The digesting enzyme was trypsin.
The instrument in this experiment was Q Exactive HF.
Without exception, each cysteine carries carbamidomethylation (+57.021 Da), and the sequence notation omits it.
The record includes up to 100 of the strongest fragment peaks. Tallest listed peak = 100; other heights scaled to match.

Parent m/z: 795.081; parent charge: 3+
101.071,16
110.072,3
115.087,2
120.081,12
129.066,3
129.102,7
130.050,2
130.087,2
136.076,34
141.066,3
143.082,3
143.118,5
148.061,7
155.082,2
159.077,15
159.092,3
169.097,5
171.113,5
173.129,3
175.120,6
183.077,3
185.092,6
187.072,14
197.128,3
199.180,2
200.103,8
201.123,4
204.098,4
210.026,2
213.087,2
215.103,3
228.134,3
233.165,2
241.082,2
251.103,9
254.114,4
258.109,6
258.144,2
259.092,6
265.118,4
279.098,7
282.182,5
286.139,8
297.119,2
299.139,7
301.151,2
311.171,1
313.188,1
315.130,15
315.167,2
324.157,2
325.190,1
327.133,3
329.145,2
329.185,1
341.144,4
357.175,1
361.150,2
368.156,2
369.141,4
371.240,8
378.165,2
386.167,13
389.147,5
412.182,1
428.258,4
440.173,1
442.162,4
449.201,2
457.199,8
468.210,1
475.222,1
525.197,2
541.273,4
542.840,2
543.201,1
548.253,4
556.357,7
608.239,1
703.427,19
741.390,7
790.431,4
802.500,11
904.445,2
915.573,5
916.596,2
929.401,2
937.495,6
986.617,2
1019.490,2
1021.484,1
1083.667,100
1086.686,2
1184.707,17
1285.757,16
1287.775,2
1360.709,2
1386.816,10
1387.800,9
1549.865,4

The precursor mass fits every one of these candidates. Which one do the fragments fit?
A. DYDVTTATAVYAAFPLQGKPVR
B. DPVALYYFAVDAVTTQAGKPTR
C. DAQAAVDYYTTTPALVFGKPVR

C

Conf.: 99%
Ion assignments: 175.120 [y1], 371.240 [y3], 556.357 [y5], 703.427 [y6], 802.500 [y7], 915.573 [y8], 986.617 [y9], 1083.667 [y10], 1184.707 [y11], 1285.757 [y12], 1386.816 [y13], 1549.865 [y14], 187.072 [b2], 315.130 [b3], 386.167 [b4], 457.199 [b5], 297.119 [b3-H2O], 368.156 [b4-H2O], 369.141 [b4-NH3], 440.173 [b5-NH3], 159.077 [a2], 115.087 [internal-AA-CO], 143.082 [internal-AA], 143.118 [internal-AV-CO], 169.097 [internal-PA], 171.113 [internal-AV], 197.128 [internal-PV], 200.103 [internal-AQ], 215.103 [internal-VD], 251.103 [internal-DY-CO], 265.118 [internal-YT], 279.098 [internal-DY], 282.182 [internal-PAL], 286.139 [internal-AVD], 299.139 [internal-YY-CO], 327.133 [internal-YY], 357.175 [internal-AAVD], 378.165 [internal-VDY], 442.162 [internal-DYY], 449.201 [internal-AVDY], 101.071 [immonium Q], 120.081 [immonium F], 136.076 [immonium Y]